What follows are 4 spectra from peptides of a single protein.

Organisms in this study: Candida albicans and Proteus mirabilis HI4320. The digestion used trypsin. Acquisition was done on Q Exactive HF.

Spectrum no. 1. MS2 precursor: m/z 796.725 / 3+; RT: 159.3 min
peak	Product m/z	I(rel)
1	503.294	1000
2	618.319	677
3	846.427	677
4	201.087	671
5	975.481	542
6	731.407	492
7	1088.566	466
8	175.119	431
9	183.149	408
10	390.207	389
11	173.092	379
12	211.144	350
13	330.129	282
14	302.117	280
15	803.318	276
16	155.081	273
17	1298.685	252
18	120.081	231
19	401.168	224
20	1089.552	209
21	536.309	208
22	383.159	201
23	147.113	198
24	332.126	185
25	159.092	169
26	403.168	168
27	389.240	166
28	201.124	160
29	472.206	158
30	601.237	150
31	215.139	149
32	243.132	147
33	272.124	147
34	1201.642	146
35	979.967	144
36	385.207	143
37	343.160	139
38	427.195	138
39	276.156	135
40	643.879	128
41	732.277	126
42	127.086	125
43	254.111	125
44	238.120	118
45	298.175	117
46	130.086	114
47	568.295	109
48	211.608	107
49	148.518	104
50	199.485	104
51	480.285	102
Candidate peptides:
1. AEEAAEMAISSPLLEDIDLSGAR, 99%
Identified fragments: y5 = 503.294, y6 = 618.319, y8 = 846.427, b2 = 201.087, y9 = 975.481, y7 = 731.407, y10 = 1088.566, y1 = 175.119, internal PL-CO = 183.149, y4 = 390.207, a2 = 173.092, internal PL = 211.144, b3 = 330.129, b8 = 803.318, y12 = 1298.685, b4 = 401.168, b4-H2O = 383.159, internal AEM = 332.126, internal IS = 201.124, b5 = 472.206, b6 = 601.237, internal LE-CO = 215.139, internal LE = 243.132, internal EAA = 272.124, y11 = 1201.642, internal ISSP = 385.207, b7 = 732.277, internal EAA-H2O = 254.111, internal SPL = 298.175, internal PLLED = 568.295

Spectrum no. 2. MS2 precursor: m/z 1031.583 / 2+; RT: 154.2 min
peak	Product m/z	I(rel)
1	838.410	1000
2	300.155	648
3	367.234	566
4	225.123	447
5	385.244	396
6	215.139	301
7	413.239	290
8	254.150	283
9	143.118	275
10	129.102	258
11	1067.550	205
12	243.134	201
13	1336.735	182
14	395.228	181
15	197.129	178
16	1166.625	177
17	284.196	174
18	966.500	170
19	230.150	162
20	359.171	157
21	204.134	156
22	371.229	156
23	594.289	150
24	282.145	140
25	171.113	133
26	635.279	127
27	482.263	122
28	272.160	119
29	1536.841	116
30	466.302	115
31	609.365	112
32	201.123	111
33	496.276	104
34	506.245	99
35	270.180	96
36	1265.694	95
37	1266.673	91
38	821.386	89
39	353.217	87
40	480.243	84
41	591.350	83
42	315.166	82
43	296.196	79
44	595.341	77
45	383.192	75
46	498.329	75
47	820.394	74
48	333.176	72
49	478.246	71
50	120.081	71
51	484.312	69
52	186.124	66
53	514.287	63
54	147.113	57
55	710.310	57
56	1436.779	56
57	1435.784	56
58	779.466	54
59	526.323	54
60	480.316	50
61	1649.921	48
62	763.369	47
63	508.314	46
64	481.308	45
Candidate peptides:
1. ELGILTVAVVTKPFNFEGK, 99%
Identified fragments: y7 = 838.410, b3 = 300.155, b2-H2O = 225.123, a4 = 385.244, a2 = 215.139, b4 = 413.239, internal LG-CO = 143.118, y1-H2O = 129.102, y9 = 1067.550, b2 = 243.134, y12 = 1336.735, b4-H2O = 395.228, y10 = 1166.625, internal LGI = 284.196, y8 = 966.500, internal TK = 230.150, internal PFN = 359.171, y2 = 204.134, internal TVAV = 371.229, y5 = 594.289, b3-H2O = 282.145, internal LG = 171.113, internal PFNFE = 635.279, a3 = 272.160, y14 = 1536.841, b6-H2O = 609.365, internal TV = 201.123, internal VAV = 270.180, y11 = 1265.694, y7-NH3 = 821.386, y4 = 480.243, y3-H2O = 315.166, a5 = 498.329, y7-H2O = 820.394, y3 = 333.176, immonium F = 120.081, y2-H2O = 186.124, y1 = 147.113, y13 13C = 1436.779, y13 = 1435.784, b8-H2O = 779.466, b5 = 526.323, y15 = 1649.921, b5-H2O = 508.314

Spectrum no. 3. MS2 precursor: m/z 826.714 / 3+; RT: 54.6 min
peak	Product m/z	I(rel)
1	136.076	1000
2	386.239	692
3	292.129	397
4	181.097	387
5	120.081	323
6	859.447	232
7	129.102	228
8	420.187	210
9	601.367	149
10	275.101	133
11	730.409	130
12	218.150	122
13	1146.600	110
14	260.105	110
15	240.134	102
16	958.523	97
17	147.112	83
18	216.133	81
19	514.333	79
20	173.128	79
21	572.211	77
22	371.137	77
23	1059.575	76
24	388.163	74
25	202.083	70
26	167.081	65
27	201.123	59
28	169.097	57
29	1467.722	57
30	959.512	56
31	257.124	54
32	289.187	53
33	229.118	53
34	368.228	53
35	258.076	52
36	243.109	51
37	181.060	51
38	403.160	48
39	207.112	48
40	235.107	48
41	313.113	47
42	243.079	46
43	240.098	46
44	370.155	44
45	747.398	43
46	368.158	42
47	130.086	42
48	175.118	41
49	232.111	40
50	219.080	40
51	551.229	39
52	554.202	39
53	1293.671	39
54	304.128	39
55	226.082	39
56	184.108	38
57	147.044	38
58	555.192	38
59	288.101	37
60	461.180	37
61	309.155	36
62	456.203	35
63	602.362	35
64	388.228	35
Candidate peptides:
1. YQQMQNSMSSFSTVEESKPAAK, 99%
Identified fragments: immonium Y = 136.076, y4 = 386.239, b2 = 292.129, immonium F = 120.081, y8 = 859.447, y1-H2O = 129.102, b3 = 420.187, y6 = 601.367, b2-NH3 = 275.101, y7 = 730.409, y2 = 218.150, y11 = 1146.600, internal QM = 260.105, internal PAA = 240.134, y9 = 958.523, y1 = 147.112, internal SK = 216.133, y5 = 514.333, y10 = 1059.575, internal QQM = 388.163, internal NS = 202.083, y2-NH3 = 201.123, internal PA = 169.097, y14 = 1467.722, internal QQ = 257.124, y3 = 289.187, internal VE = 229.118, y4-H2O = 368.228, internal QN = 243.109, b3-NH3 = 403.160, internal SF-CO = 207.112, internal SF = 235.107, y1-NH3 = 130.086, internal QM-CO = 232.111, internal SM = 219.080, b4 = 551.229, y12 = 1293.671, internal MQNS = 461.180

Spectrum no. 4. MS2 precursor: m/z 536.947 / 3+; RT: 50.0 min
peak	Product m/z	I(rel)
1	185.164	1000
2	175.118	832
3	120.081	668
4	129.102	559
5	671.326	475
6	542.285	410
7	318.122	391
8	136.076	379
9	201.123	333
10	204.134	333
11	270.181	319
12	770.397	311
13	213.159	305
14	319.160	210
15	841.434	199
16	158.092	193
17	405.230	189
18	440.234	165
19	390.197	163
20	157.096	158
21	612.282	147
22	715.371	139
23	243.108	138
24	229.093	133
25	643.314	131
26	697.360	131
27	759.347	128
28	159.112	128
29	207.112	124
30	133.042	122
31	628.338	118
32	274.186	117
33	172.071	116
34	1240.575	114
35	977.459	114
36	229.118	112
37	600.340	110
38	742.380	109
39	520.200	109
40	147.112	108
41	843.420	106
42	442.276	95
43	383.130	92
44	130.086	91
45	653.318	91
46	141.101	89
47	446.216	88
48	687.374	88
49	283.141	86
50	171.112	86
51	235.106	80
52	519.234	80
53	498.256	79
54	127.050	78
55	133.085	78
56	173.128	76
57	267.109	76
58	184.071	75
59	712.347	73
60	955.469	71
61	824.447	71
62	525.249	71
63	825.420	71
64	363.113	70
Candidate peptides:
1. VIGVGGGGGNAVEHMVR, 99%
Identified fragments: a2 = 185.164, y1 = 175.118, y5 = 671.326, y4 = 542.285, b3 = 270.181, y6 = 770.397, b2 = 213.159, y7 = 841.434, y1-NH3 = 158.092, y3 = 405.230, y13-NH3++ = 612.282, internal GNA = 243.108, internal GGN = 229.093, y2 = 274.186, internal GGG = 172.071, y13 = 1240.575, y5-H2O = 653.318, y8 = 955.469

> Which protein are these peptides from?
Cell division protein FtsZ (ftsZ, B4F106, Proteus mirabilis).

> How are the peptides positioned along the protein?
VIGVGGGGGNAVEHMVR (15-31), ELGILTVAVVTKPFNFEGK (122-140), AEEAAEMAISSPLLEDIDLSGAR (236-258), YQQMQNSMSSFSTVEESKPAAK (340-361).

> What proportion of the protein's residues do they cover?
In residues: 81 of 388, or 21%.